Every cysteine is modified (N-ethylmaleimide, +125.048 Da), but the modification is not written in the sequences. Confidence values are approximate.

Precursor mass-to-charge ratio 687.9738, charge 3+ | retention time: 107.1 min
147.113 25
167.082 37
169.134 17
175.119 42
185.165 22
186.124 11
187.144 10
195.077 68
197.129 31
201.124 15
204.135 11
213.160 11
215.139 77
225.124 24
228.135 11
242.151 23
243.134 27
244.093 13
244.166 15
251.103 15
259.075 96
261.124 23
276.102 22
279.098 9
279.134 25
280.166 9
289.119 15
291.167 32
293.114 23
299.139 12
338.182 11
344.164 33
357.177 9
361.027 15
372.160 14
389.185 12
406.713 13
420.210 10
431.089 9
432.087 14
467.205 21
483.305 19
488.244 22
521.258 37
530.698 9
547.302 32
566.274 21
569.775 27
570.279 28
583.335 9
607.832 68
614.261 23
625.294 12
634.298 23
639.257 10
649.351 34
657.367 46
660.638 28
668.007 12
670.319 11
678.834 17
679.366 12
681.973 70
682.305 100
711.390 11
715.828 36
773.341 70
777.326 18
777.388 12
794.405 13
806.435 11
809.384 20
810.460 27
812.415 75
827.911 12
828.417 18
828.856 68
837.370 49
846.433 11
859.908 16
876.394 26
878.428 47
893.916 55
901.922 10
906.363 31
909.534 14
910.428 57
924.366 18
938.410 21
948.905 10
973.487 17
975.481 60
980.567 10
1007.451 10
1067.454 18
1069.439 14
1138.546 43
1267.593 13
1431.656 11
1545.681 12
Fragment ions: {"y1 +K": 147.11, "y2 +G": 204.14, "y3 +S": 291.17, "y4 +E": 420.21, "y5 +T": 521.26, "y6 +K": 649.35, "y7 +Y": 812.42, "y7++": 406.71, "y8 +Y": 975.48, "y8++": 488.24, "y9 +Y": 1138.55, "y9++": 569.78, "y10 +E": 1267.59, "y10++": 634.30, "y11++ +Y": 715.83, "y12 +D": 1545.68, "y12++": 773.34, "y13++ +Q": 837.37, "y14++ +I": 893.92, "b2 +QM(ox)": 276.10, "b3 +I": 389.19, "y2-H2O": 186.12, "y7-H2O": 794.41, "y10-H2O++": 625.29, "y13-NH3++": 828.86, "b2-NH3": 259.08, "b3-NH3": 372.16, "b5-H2O": 614.26, "b6-H2O": 777.33, "b7-H2O": 906.36, "b8-H2O": 1069.44, "prec-H2O+++": 681.97, "prec-NH3+++": 682.31, "internal-IQ": 242.15, "internal-QD": 244.09, "internal-DY-CO": 251.10, "internal-DY": 279.10, "internal-YE": 293.11, "internal-IQD": 357.18, "y9++ isotope": 570.28}
Candidates, best first:
1. QM(ox)IQDYEYYYKTESGK - 99%
PTMs: oxidation on M2 | Molecular formula: C92H132N20O32S | Error: -2.0 ppm | Matched intensity: 50% | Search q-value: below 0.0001 | Species: Drosophila melanogaster | Neutral mass: 2060.900 Da

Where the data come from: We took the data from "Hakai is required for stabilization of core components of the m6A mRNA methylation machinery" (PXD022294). Species sampled: Drosophila melanogaster. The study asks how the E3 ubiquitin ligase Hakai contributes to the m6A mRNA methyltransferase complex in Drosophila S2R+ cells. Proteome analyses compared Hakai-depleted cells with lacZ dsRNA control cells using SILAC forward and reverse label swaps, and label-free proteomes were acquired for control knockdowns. enzyme=trypsin. Instrument: Q Exactive Plus (fragmentation by HCD).